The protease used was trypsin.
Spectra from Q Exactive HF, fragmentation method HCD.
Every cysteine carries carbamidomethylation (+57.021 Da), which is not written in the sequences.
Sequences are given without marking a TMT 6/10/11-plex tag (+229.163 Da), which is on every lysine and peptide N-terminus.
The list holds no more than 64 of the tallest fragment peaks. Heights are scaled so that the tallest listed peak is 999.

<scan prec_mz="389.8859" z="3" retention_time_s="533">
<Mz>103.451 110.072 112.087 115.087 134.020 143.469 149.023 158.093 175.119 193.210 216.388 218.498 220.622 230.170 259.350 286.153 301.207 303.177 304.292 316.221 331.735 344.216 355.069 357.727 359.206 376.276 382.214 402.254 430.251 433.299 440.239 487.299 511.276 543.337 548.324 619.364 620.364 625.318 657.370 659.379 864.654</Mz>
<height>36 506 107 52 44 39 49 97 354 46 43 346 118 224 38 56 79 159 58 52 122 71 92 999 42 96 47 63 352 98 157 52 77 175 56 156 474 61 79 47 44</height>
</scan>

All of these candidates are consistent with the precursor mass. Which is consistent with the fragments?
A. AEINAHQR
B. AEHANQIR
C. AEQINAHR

A, i.e. AEINAHQR. Matched b and y ions by option: 9 for A, 3 for B and 3 for C.

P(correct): 0.99
Fragment ions:
110.072,immonium H
112.087,immonium R-NH3
158.093,y1-NH3
175.119,y1
220.622,y3^2
230.170,intact tag
286.153,y2-NH3
301.207,b1
303.177,y2
402.254,a2
430.251,b2
440.239,y3
511.276,y4
543.337,b3
625.318,y5